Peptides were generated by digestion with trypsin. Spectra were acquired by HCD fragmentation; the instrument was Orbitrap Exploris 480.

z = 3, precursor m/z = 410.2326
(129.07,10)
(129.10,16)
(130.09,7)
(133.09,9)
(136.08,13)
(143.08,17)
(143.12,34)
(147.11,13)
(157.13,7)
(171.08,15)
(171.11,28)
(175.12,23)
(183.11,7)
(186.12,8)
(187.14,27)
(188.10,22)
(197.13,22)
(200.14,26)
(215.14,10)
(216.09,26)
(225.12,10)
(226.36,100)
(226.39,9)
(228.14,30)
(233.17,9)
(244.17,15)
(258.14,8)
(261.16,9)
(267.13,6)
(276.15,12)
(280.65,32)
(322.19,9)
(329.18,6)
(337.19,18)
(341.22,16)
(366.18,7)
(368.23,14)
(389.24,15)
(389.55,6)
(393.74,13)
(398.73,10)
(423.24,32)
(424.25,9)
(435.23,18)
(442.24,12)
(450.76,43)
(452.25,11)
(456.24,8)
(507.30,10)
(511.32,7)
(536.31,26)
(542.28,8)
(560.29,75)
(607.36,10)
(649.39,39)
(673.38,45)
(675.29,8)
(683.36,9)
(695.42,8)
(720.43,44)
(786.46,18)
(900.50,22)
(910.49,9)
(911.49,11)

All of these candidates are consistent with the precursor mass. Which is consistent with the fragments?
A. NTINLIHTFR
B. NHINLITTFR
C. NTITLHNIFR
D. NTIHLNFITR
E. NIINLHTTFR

Answer: A
Count the b and y ions that match: 13 for A, 3 for B, 6 for C, 6 for D and 5 for E.

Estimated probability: 0.99
Matched peaks: 175.12: y1, 188.10: a2, 280.65: y4 2+, 322.19: y2, 329.18: b3, 337.19: y5 2+, 341.22: int INL, 393.74: y6 2+, 423.24: y3, 442.24: y7-NH3 2+, 450.76: y7 2+, 507.30: y8 2+, 542.28: y4-H2O, 560.29: y4, 673.38: y5, 786.46: y6, 900.50: y7